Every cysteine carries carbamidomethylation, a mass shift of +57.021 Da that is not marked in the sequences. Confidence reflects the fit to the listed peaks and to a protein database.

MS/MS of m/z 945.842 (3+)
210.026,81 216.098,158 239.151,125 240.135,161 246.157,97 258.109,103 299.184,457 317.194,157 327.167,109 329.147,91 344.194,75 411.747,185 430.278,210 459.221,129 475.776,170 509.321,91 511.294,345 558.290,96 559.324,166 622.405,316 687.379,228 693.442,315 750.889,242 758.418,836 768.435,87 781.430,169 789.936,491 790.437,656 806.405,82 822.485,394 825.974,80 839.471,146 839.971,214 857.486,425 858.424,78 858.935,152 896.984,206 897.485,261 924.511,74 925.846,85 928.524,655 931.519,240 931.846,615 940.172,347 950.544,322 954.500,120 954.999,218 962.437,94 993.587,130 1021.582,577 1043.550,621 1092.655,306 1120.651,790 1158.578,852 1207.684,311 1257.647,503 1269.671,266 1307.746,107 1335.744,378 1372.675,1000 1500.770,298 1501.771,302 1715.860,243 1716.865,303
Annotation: 246.16 is y2 +AR, 317.19 is y3 +A, 430.28 is y4 +L, 559.32 is y5 +E, 687.38 is y6 +Q, 344.19 is y6 2+, 758.42 is y7 +A, 857.49 is y8 +V, 928.52 is y9 +A, 1043.55 is y10 +D, 1158.58 is y11 +D, 1257.65 is y12 +V, 1372.68 is y13 +D, 1500.77 is y14 +K, 750.89 is y14 2+, 1715.86 is y16 +SQ, 299.18 is b2 +[Carbamyl]-VR, 509.32 is b4 +PL, 622.41 is b5 +L, 693.44 is b6 +A, 822.49 is b7 +E, 411.75 is b7 2+, 950.54 is b8 +Q, 475.78 is b8 2+, 1021.58 is b9 +A, 511.29 is b9 2+, 1120.65 is b10 +V, 1207.68 is b11 +S, 1335.74 is b12 +Q, 789.94 is b14 2+ +KD, 839.47 is b15 2+ +V, 896.98 is b16 2+ +D, 954.50 is b17 2+ +D, 806.41 is y15-NH3 2+, 781.43 is b14-NH3 2+, 993.59 is a9, 1092.66 is a10, 1307.75 is a12, 940.17 is prec-NH3 3+, 216.10 is internal SQ, 258.11 is internal EQ, 329.15 is internal AEQ, 459.22 is internal SQKD, 790.44 is b14 2+ isotope, 839.97 is b15 2+ isotope, 897.49 is b16 2+ isotope, 955.00 is b17 2+ isotope, 1501.77 is y14 isotope, 1716.87 is y16 isotope
What it could be:
1. [Carbamyl]-VRPLLAEQAVSQKDVDDAVAQELAAR - 85%
PTMs: carbamylation on the N-terminus
Chemical formula: C120H203N37O42
Intensity explained: 87%
Backbone bonds with an ion: 22 of 25
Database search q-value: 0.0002
Protein match: Toluene efflux pump periplasmic linker protein TtgA (ttgA, A0A0S4KRY5)
Taxon: Candidatus Nitrospira
Precursor neutral mass: 2834.504 Da

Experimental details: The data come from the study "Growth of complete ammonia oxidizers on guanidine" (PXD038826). The sample originates from Candidatus Nitrospira inopinata. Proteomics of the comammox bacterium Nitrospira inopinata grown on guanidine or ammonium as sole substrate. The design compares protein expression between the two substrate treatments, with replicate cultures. Proteins were subjected to digestion with trypsin. The instrument was Q Exactive HF, and the fragmentation method was HCD.